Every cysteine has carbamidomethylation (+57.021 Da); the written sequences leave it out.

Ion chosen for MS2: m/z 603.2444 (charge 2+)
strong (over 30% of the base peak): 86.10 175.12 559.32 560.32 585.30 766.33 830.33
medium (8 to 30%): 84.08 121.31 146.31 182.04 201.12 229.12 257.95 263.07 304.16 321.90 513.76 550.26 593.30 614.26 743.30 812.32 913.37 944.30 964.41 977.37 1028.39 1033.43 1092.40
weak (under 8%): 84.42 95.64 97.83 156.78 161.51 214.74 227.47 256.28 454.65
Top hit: IDM(ox)SEYM(ox)ER 0.99
Modifications: oxidation on M3 and oxidation on M7
Calculated mass: 1204.4740 Da
Cleavages seen: 7 of 8
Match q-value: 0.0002
Precursor neutral mass: 1204.474 Da
Residues whose order the peaks leave open: Y6-M7
Peak labels: 86.10 [immonium L/I]; 830.33 [y6]; 175.12 [y1]; 766.33 [y6-CH4SO]; 977.37 [y7]; 614.26 [y4]; 913.37 [y7-CH4SO]; 743.30 [y5]; 263.07 [DM(ox) internal]; 229.12 [b2]; 1092.40 [y8]; 201.12 [a2]; 304.16 [y2]; 550.26 [y4-CH4SO]

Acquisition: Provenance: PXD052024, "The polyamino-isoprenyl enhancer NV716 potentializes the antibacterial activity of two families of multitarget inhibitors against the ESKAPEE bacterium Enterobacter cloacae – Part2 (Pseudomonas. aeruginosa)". Sample: Pseudomonas aeruginosa BWHPSA046. Sample conditions: strain: PAO1; material: total cell lysate; extract: streptavidin enrichment of desthiobiotin-clicked proteins. For digestion, trypsin was used. Measurements were performed with Q Exactive Plus as the instrument. The software merged each recognised isotope cluster into one peak at charge 1.